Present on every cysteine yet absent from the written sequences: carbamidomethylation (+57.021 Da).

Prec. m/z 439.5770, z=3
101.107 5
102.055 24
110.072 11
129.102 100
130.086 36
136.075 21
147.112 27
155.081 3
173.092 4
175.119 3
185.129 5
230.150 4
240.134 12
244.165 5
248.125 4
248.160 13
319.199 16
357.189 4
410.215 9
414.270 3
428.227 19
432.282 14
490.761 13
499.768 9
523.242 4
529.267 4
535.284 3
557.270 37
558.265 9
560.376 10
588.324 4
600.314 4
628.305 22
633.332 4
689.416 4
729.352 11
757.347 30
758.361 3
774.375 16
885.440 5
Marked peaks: {"Imm-K": 101.107, "a_1": 102.055, "y_1-18": 129.102, "y_1-17": 130.086, "y_1": 147.112, "AT-18 internal": 155.081, "AT internal": 173.092, "LA internal": 185.129, "y_2-18": 230.150, "y_2": 248.160, "y_3": 319.199, "b_3": 357.189, "b_4-18": 410.215, "y_4-18": 414.270, "b_4": 428.227, "y_4": 432.282, "b_9-18^2+": 490.761, "b_9^2+": 499.768, "b_10^2+": 535.284, "b_5": 557.270, "y_5": 560.376, "a_6": 600.314, "b_6": 628.305, "y_6": 689.416, "a_7": 729.352, "b_7": 757.347, "b_8": 885.440}
Shortlist:
- ERAAEAEKLATK (confidence 99%)
Molecular formula: C55H97N17O20 | Monoisotopic mass: 1315.7096 Da | Explained intensity: 81% | Neutral mass: 1315.709 Da | Residues whose order the peaks leave open: E1-A3

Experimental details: The sample under study is from Dreissena polymorpha. The protease here was trypsin. Run on Q Exactive HF.